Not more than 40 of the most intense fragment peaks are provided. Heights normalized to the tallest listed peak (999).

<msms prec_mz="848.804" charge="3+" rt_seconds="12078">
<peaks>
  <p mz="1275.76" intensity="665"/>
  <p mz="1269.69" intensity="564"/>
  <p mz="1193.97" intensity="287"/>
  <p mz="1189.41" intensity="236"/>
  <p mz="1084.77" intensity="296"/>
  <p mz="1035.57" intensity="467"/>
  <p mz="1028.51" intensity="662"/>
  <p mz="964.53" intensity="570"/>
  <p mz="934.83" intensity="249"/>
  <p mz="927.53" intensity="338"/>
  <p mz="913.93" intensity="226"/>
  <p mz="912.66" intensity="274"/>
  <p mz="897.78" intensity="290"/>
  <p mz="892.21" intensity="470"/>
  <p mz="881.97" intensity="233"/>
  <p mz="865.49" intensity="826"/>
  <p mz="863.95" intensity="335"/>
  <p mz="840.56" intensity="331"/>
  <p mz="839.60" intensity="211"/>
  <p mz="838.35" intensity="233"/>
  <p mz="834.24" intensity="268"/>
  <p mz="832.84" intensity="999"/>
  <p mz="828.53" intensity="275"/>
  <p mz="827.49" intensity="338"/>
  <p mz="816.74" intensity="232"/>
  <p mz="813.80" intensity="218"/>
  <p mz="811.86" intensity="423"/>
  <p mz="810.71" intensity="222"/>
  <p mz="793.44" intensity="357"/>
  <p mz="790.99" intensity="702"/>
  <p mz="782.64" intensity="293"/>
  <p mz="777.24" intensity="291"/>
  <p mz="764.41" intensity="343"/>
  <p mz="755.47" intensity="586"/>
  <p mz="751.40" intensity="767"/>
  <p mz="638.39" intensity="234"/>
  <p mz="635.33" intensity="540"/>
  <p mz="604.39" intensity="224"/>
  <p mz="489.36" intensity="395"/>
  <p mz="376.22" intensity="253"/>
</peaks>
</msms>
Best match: [TMT6plex]-FINFVPTNLPHAVTC[Carbamidomethyl]DIK[TMT6plex] (prob. 99%)
Modifications: a TMT 6/10/11-plex tag on the N-terminus, carbamidomethylation on C15 and a TMT 6/10/11-plex tag on K18
Chemical formula: C112[13C]8H188N26[15N]2O30S
Calculated monoisotopic mass: 2543.3976 Da
Share of listed intensity explained: 57%
Bond coverage: 9 of 17
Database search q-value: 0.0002
Interpreted peaks: 376.22: y1 | 489.36: y2 | 764.41: y4 | 865.49: y5 | 964.53: y6 | 1035.57: y7 | 1269.69: y9 | 635.33: y9²⁺ | 897.78: y14²⁺ | 1084.77: y17²⁺ | 751.40: b4 | 1275.76: b9 | 638.39: b9²⁺ | 755.47: b11²⁺ | 790.99: b12²⁺ | 840.56: b13²⁺ | 881.97: b14-H2O²⁺ | 604.39: y3 or b3 | 1028.51: b16²⁺ or y16²⁺

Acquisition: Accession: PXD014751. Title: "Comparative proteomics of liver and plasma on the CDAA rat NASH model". Biological source: Rattus norvegicus. Sample details: strain: Han Wistar (RjHan:WI); time: 12 weeks on diet; diet: CDAA and CSAA animals mixed in one TMT plex. Cleavage enzyme: trypsin. Fragmentation: CID; instrument: Orbitrap Fusion Lumos. Fragment m/z values are accurate only to about 0.5.